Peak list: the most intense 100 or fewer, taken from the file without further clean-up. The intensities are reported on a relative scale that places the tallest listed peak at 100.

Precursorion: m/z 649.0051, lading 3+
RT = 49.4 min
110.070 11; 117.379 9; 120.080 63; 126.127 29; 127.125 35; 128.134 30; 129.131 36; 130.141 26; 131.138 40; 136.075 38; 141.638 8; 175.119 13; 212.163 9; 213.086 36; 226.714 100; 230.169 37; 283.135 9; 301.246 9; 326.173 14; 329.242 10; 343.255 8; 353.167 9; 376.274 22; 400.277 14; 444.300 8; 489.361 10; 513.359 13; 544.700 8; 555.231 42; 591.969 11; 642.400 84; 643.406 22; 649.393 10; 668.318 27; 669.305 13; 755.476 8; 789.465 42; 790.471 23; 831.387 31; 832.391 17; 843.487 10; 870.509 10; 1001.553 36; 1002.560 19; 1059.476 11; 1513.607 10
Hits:
1. [TMT6plex]-LGLEFPDIYLGC[Carbamidomethyl]YR | 99%
Mods: a TMT 6/10/11-plex tag on the N-terminus and carbamidomethylation on C12; Theoretical neutral mass: 1944.0018 Da; Explained intensity: 73%; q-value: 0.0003; Precursor neutral mass: 1943.993 Da; Residues the ladder does not order: G11-Y13
Interpreted peaks:
120.080 → immonium F
126.127 → tag reporter
127.125 → tag reporter
128.134 → tag reporter
129.131 → tag reporter
130.141 → tag reporter
131.138 → tag reporter
136.075 → immonium Y
175.119 → y1
213.086 → PD internal
230.169 → whole tag
326.173 → PDI internal
343.255 → b1
400.277 → b2
513.359 → b3
555.231 → y4
642.400 → b4
643.406 → b4 iso1
668.318 → y5
789.465 → b5
790.471 → b5 iso1
831.387 → y6
832.391 → y6 iso1
1001.553 → b7
1002.560 → b7 iso1
1059.476 → y8

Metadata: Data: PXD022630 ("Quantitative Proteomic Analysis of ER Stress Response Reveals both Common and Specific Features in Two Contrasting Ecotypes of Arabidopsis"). Source organism: Arabidopsis thaliana. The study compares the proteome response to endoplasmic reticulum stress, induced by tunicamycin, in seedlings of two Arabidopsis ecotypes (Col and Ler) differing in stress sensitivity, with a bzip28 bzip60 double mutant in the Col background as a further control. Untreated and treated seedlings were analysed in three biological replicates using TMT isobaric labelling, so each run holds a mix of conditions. Conditions of this sample: material: whole seedlings. The proteins were cleaved with trypsin. Instrument and fragmentation method: Q Exactive, HCD.